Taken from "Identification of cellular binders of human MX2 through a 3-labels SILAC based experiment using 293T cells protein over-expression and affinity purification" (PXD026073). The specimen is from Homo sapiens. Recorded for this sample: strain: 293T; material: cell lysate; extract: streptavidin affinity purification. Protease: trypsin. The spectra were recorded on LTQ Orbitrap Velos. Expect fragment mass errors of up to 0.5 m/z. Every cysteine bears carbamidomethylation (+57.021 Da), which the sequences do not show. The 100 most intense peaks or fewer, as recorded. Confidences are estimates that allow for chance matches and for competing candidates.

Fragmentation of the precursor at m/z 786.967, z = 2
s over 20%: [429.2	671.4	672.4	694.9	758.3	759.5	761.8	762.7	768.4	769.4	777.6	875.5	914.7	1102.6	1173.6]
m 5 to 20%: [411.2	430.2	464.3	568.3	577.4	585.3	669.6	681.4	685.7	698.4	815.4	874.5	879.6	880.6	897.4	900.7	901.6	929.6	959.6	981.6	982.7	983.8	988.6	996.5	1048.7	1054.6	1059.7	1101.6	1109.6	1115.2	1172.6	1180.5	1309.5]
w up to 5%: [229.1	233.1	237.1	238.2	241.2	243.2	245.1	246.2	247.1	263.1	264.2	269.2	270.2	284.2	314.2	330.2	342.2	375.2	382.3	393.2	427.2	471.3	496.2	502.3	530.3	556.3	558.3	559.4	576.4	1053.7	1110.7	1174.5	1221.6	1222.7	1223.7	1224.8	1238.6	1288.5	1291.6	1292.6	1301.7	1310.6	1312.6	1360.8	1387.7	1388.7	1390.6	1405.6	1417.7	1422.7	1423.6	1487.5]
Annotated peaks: y_2 (264.2), y_3 (393.2), y_4 (464.3), y_5 (577.4), y_8 (875.5), y_9 (988.6), y_10 (1102.6), y_11 (1173.6), y_13 (1388.7), y_13 2+ (694.9), b_5 (471.3), b_6 (585.3), b_7 (698.4), b_8 (769.4), b_9 (897.4), b_10 (996.5), b_11 (1109.6), b_12 (1180.5), b_14 (1422.7), y_3-H2O (375.2), y_8-H2O 2+ (429.2), b_4-H2O (382.3), b_6-NH3 (568.3), b_7-NH3 (681.4), b_11 isotope (1110.7), y_11 isotope (1174.5), b_14 isotope (1423.6)
Leading candidate: LASQANIAQVLAELK(+4) (high, 99%)
Calculated mass: 1571.9185 Da
Matched intensity: 37%
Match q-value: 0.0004
Order not shown by the fragments: L1-A2, S3-Q4